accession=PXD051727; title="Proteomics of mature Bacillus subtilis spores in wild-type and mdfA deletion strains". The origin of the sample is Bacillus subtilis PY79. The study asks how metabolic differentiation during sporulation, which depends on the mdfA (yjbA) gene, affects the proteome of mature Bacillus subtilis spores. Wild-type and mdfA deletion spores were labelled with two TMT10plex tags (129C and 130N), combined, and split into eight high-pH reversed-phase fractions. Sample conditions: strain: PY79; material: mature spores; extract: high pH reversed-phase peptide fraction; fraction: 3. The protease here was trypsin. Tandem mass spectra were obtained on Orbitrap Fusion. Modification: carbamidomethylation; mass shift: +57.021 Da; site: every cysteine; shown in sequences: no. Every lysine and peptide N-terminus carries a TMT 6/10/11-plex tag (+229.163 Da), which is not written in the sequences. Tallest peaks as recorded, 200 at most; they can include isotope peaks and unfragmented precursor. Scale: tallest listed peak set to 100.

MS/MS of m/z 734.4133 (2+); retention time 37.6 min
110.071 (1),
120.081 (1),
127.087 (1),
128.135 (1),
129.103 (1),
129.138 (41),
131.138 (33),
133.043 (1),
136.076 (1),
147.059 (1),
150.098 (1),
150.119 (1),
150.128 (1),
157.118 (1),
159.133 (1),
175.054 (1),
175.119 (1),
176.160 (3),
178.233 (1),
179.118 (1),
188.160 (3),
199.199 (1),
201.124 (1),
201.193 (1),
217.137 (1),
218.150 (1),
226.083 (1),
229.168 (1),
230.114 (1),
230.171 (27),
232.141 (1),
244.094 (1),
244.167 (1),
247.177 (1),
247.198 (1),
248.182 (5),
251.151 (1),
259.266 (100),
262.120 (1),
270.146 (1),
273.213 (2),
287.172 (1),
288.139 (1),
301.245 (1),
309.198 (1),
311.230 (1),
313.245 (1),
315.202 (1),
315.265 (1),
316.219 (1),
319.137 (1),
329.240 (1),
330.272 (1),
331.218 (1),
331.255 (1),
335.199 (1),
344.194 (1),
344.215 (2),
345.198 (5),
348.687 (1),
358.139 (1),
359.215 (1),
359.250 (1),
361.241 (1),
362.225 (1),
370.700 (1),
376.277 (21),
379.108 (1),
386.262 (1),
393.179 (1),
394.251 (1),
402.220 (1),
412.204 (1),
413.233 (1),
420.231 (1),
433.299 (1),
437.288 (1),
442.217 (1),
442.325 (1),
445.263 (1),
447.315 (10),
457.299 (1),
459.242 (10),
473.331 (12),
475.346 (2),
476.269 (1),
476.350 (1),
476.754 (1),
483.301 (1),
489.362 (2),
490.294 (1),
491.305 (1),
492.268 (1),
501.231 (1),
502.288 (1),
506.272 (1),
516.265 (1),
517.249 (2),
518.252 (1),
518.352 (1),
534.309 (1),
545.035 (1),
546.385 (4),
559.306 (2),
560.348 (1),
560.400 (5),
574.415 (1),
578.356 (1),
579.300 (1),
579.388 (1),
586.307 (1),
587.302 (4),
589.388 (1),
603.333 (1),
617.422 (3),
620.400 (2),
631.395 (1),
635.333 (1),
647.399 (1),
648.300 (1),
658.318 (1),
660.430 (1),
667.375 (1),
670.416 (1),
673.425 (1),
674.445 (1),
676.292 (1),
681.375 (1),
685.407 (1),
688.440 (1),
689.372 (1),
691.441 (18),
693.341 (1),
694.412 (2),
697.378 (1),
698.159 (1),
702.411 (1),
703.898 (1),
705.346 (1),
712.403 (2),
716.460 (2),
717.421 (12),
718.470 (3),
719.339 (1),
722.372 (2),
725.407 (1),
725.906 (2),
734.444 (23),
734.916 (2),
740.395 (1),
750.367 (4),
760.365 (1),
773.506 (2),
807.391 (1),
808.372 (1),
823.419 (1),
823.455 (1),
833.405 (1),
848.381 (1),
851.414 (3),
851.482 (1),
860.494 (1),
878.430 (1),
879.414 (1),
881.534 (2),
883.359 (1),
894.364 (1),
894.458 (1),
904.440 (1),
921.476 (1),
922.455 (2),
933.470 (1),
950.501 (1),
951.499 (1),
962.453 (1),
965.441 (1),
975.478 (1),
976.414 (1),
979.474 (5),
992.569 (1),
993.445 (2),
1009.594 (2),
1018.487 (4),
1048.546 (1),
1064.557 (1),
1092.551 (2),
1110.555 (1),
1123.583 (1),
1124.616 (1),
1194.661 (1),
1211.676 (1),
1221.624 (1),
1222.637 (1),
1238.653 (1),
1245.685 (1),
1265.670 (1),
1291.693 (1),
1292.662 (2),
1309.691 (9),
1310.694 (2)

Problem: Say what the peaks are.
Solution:
128.135: reporter ion
129.138: reporter ion
131.138: reporter ion
136.076: immonium Y
230.114: internal-TAG
230.171: cleaved tag
316.219: a(1)
344.215: b(1)
359.250: y(1)-17
376.277: y(1)
393.179: internal-QYT
442.217: b(2)-17
459.242: b(2)
489.362: y(2)
546.385: y(3)
559.306: a(3)
587.302: b(3)
617.422: y(4)
718.470: y(5)
722.372: a(4)
725.407: precursor-18^2+
725.906: precursor-17^2+
750.367: b(4)
823.419: a(5)
833.405: b(5)-18
851.414: b(5)
881.534: y(6)
894.458: a(6)
904.440: b(6)-18
922.455: b(6)
962.453: b(7)-17
979.474: b(7)
992.569: y(7)-17
1009.594: y(7)
1064.557: a(8)
1092.551: b(8)
1124.616: y(8)

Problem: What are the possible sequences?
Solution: NDQYTAGIK - confident, 99%

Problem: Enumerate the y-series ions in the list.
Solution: y1, y2, y3, y4, y5, y6, y7 and y8.

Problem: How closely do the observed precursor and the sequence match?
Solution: The mass error is -1.0 ppm, as the calculated m/z is 734.4140.